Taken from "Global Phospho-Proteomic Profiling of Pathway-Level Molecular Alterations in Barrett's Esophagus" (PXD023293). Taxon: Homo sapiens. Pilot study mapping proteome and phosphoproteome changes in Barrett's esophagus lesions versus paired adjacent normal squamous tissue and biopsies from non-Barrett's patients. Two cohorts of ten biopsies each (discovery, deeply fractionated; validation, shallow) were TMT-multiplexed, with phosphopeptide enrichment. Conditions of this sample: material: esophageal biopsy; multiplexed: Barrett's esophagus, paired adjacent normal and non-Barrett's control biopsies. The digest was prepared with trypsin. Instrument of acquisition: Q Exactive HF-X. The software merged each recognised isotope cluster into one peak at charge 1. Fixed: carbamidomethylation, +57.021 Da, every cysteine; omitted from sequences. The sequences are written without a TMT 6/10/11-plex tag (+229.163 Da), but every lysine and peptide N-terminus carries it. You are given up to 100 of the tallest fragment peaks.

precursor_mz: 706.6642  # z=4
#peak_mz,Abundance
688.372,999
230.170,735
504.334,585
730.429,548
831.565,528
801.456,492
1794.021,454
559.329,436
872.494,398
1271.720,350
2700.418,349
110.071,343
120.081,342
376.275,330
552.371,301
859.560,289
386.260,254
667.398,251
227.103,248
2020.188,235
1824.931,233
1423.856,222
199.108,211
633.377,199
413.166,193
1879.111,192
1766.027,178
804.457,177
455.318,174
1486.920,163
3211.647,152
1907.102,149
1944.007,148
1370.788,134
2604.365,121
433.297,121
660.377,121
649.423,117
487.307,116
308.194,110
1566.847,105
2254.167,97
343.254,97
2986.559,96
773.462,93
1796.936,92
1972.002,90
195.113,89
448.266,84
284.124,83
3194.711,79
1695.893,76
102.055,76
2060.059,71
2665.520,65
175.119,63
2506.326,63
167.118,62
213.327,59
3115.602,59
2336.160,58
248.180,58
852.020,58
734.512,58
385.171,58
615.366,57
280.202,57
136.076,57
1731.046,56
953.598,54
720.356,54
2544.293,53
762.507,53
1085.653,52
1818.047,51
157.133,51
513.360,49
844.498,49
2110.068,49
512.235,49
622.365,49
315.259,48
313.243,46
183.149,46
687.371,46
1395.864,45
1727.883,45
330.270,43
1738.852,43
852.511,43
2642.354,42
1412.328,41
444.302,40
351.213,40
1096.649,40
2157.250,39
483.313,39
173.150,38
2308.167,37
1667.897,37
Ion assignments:
cleaved tag	230.170
y3+	504.334
b9+	1794.021
Imm-H	110.071
Imm-F	120.081
y1+	376.275
y4+	667.398
b11+	2020.188
a10+	1879.111
a9+	1766.027
y5+	804.457
b7+	1486.920
b10+	1907.102
y2+	433.297
y3-NH3+	487.307
Imm-Y	136.076
precursor++	1412.328
b12+	2157.250
Interpretation: QLKDKADFCIIHYAGK (98%)